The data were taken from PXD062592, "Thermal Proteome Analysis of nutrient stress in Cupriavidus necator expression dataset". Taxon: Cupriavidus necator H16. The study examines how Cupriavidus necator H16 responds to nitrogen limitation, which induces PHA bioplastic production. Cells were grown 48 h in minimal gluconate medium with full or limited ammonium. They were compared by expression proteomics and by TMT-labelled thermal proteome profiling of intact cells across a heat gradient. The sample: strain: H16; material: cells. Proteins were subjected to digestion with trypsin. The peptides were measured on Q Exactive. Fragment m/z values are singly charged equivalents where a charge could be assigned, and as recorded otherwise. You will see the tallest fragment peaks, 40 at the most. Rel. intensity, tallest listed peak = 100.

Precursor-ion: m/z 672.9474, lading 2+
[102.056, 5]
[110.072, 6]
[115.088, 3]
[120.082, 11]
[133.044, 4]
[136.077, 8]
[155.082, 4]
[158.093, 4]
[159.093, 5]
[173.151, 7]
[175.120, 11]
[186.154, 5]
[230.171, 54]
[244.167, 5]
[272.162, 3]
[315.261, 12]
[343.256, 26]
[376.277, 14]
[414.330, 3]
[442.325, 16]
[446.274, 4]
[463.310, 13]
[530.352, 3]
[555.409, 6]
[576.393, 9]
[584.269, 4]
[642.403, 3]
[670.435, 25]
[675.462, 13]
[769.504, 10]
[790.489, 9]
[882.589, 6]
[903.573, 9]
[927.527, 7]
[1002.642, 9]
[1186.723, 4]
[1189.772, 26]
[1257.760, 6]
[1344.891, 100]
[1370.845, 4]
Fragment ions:
376.277 y1
463.310 y2
576.393 y3
675.462 y4
790.489 y5
903.573 y6
1002.642 y7
343.256 b1
442.325 b2
555.409 b3
670.435 b4
769.504 b5
882.589 b6
315.261 a1
414.330 a2
1344.891 parent
230.171 intact tag
Best hit: [TMT6plex]-LVLDVISK[TMT6plex] - 99%
Precursor mass error: +0.6 ppm
Matched intensity: 70%
Protein: 3-Hydroxyisobutyrate dehydrogenase (H16_B1657, Q0K0N2)
Protein positions: 201-208
Taxon: Cupriavidus necator